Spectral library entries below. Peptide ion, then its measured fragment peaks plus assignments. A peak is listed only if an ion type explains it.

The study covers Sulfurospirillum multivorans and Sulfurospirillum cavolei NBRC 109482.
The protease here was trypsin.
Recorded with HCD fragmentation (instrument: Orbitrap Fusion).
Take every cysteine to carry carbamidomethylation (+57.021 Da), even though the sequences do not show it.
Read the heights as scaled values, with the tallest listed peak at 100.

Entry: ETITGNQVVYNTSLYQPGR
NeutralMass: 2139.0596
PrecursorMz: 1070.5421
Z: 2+
136.076,3 [imm(Y)]
175.119,8 [y1]
213.087,9 [b2-H2O]
215.139,5 [internal-TI]
231.097,8 [b2]
243.109,4 [internal-NQ]
273.119,6 [internal-TGN]
300.130,5 [internal-GNQ]
312.166,4 [y3-NH3]
326.171,12 [b3-H2O]
329.193,100 [y3]
344.181,3 [b3]
399.199,3 [internal-GNQV]
401.178,10 [internal-TGNQ]
427.219,13 [b4-H2O]
439.241,5 [y4-H2O]
440.226,4 [y4-NH3]
445.230,5 [b4]
457.252,28 [y4]
484.240,3 [b5-H2O]
598.283,7 [b6-H2O]
599.265,4 [b6-NH3]
616.293,5 [b6]
620.315,26 [y5]
726.343,15 [b7-H2O]
727.321,8 [b7-NH3]
733.399,10 [y6]
744.352,10 [b7]
820.432,18 [y7]
825.411,15 [b8-H2O]
826.398,7 [b8-NH3]
843.421,7 [b8]
921.481,22 [y8]
924.478,6 [b9-H2O]
925.464,4 [b9-NH3]
942.484,3 [b9]
1018.495,4 [y9-NH3]
1035.522,35 [y9]
1181.559,6 [y10-NH3]
1198.585,78 [y10]
1280.634,5 [y11-NH3]
1297.654,72 [y11]
1396.722,28 [y12]
1524.779,10 [y13]
1638.826,4 [y14]
1695.847,6 [y15]
1696.847,8 [y15+i]
ID confidence: 99%

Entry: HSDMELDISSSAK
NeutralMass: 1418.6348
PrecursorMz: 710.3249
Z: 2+
110.071,100 [imm(H)]
129.102,29 [y1-H2O]
130.086,12 [y1-NH3]
147.113,26 [y1]
197.103,7 [a2]
201.123,9 [y2-NH3]
218.150,12 [y2]
225.098,46 [b2]
305.182,14 [y3]
322.115,5 [b3-H2O]
340.125,12 [b3]
392.214,9 [y4]
471.166,6 [b4]
479.246,23 [y5]
514.721,6 [b9(2+)]
592.331,24 [y6]
600.209,14 [b5]
701.320,73 [prec-H2O(2+)]
707.356,10 [y7]
713.293,6 [b6]
810.309,8 [b7-H2O]
820.440,11 [y8]
828.321,33 [b7]
941.403,12 [b8]
1080.524,15 [y10]
1184.486,5 [b11-H2O]
1195.551,33 [y11]
1255.524,5 [b12-H2O]
1264.575,4 [y12-H2O]
1282.584,50 [y12]
ID confidence: 99%